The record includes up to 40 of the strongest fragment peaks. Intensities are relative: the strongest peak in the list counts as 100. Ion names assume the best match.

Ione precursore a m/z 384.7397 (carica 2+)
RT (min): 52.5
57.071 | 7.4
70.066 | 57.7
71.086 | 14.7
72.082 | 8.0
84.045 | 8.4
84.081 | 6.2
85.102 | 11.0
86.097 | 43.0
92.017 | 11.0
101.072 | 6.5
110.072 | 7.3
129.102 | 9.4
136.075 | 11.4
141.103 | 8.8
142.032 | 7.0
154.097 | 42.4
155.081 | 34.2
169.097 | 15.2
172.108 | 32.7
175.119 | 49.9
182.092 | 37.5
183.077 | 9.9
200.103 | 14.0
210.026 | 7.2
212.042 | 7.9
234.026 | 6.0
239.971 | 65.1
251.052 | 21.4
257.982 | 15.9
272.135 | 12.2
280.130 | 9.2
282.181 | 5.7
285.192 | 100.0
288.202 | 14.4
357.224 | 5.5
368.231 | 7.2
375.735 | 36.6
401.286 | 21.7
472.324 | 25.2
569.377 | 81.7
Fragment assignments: 70.066 -> imm(P); 84.045 -> imm(Q-NH3); 86.097 -> imm(L/I); 101.072 -> a1+; 141.103 -> internal AP-CO; 169.097 -> internal AP; 172.108 -> a2+; 175.119 -> y1+; 182.092 -> b2-H2O+; 183.077 -> b2-NH3+; 200.103 -> b2+; 280.130 -> b3-NH3+; 282.181 -> internal PAL; 285.192 -> y5++; 288.202 -> y2+; 375.735 -> p-H2O++; 401.286 -> y3+; 472.324 -> y4+; 569.377 -> y5+
Likeliest peptide: QAPALLR [0.99]
Mods: none | Calculated monoisotopic mass: 767.4654 Da | Intensity explained: 64% | Cleavages seen: 5 of 6 | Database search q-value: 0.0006 | Source protein: AMB antimetabolite synthetase AmbB (ambB, Q9I1H0)

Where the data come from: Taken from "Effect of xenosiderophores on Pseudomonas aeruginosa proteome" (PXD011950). In terms of species, the sample is from Pseudomonas aeruginosa PAO1. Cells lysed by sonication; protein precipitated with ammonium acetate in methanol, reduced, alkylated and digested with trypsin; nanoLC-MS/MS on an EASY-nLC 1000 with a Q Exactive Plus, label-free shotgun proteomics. Recorded for this sample: strain: PAO1; material: cell lysate; medium: iron-starvation medium. Digestion: trypsin.